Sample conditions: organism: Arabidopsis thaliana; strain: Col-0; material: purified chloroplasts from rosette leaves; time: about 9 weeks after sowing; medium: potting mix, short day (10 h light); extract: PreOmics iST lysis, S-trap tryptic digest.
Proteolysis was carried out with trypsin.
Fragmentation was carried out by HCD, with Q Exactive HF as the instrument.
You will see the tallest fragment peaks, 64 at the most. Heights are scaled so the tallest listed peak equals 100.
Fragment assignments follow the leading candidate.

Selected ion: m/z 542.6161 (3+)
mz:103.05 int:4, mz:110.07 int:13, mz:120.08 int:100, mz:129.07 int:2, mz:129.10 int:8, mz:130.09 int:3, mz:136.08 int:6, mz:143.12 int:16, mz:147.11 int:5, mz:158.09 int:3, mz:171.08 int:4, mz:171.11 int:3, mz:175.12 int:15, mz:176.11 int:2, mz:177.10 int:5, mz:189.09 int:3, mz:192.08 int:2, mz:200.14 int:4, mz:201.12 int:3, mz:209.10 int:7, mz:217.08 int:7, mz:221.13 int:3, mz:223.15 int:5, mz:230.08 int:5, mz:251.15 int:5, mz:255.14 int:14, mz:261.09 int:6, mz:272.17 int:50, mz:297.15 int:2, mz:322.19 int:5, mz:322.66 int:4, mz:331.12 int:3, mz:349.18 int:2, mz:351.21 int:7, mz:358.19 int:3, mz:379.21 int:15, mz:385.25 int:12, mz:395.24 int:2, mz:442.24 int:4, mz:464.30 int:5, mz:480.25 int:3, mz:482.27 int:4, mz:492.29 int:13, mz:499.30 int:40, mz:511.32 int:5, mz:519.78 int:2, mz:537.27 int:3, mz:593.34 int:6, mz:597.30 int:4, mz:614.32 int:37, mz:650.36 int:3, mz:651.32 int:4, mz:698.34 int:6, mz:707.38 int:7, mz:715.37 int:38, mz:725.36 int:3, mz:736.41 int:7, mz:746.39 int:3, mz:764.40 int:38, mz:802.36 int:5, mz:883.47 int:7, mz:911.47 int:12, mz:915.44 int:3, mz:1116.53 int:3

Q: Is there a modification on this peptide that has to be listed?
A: Modifications to report: none.

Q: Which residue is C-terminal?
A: Arginine, symbol R.

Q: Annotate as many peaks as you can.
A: imm(F) (120.08); y2 (272.17); y4 (499.30); b9 (764.40); y6 (715.37); y5 (614.32); a2 (143.12); y1 (175.12); b4 (379.21); y2-NH3 (255.14); imm(H) (110.07); b5 (492.29); y3 (385.25); b10 (911.47); b8 (707.38); a4 (351.21); int(AH) (209.10); a9 (736.41); a10 (883.47); int(TD) (217.08); b6 (593.34); y6-NH3 (698.34); int(HI-CO) (223.15); int(LAH) (322.19); int(HI) (251.15); int(DN) (230.08); a5 (464.30); y5-NH3 (597.30); y4-NH3 (482.27); int(TD-CO) (189.09); int(TDN) (331.12); b7 (650.36); y6^2 (358.19); y11-H2O (1116.53); b2 (171.11); y1-NH3 (158.09); b9-H2O (746.39); y6-H2O^2 (349.18)

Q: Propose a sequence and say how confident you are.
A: GLAHITGGGFTDNIPR (prob. 99%)

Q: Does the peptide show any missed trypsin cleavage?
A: None present.

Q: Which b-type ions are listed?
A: b2, b4, b5, b6, b7, b8, b9 and b10.

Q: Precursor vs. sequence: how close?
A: Referenced to the computed m/z of 542.6180, the error is -3.5 ppm.